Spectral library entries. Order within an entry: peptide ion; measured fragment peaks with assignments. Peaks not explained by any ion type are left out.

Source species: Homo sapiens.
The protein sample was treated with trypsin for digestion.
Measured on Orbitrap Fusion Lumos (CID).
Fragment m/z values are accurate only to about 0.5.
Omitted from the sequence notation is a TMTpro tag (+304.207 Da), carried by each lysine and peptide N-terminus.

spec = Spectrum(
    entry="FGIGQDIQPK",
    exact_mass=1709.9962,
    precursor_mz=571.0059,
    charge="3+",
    peak_list=[(1163.6, 11, "b_8+"), (1035.4, 12, "b_7+"), (923.4, 5, "b_6+ M+1"), (922.4, 23, "b_6+"), (807.3, 8, "b_5+"), (676.3, 20, "y_3+"), (659.3, 6, "y_3-NH3+"), (630.7, 12, "b_9++ or y_9++"), (623.3, 4, "b_3+ M+1"), (622.3, 16, "b_3+"), (582.4, 5, "b_8++"), (564.8, 12, "precursor-H2O+++"), (549.1, 11, "y_2+ M+1"), (548.2, 100, "y_2+"), (545.2, 6, "y_7++"), (518.2, 98, "b_7++"), (461.7, 31, "b_6++"), (452.7, 11, "y_5++ or b_6-H2O++"), (451.2, 27, "y_1+"), (338.6, 16, "y_3++"), (274.7, 26, "y_2++")]
)
Probability correct: 0.99

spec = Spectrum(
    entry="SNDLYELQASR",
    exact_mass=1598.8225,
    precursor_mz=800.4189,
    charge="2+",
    peak_list=[(1425.6, 14, "b_10+"), (1139.5, 15, "b_7+"), (1026.3, 48, "b_6+"), (979.4, 91, "y_8+"), (897.4, 17, "b_5+"), (791.4, 100, "precursor-H2O++"), (621.2, 95, "b_3+"), (574.2, 42, "y_5+"), (461.1, 10, "y_4+")]
)
Probability correct: 0.99

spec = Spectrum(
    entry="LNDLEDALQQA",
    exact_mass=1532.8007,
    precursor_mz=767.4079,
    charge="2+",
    peak_list=[(1316.6, 57, "b_9+"), (1188.6, 100, "b_8+"), (1076.6, 3, "b_7+ M+1"), (1075.4, 42, "b_7+"), (1004.5, 11, "b_6+"), (889.4, 22, "b_5+"), (760.3, 8, "b_4+"), (758.3, 36, "precursor-H2O++"), (647.3, 4, "b_3+"), (645.3, 10, "y_6+"), (532.1, 3, "b_2+"), (530.2, 2, "y_5+"), (513.1, 2, "y_5-NH3+"), (459.1, 6, "y_4+"), (442.2, 3, "y_4-NH3+"), (418.2, 3, "b_1+"), (346.1, 15, "y_3+"), (329.1, 10, "y_3-NH3+"), (328.2, 7, "y_3-H2O+"), (218.2, 2, "y_2+")]
)
Probability correct: 0.99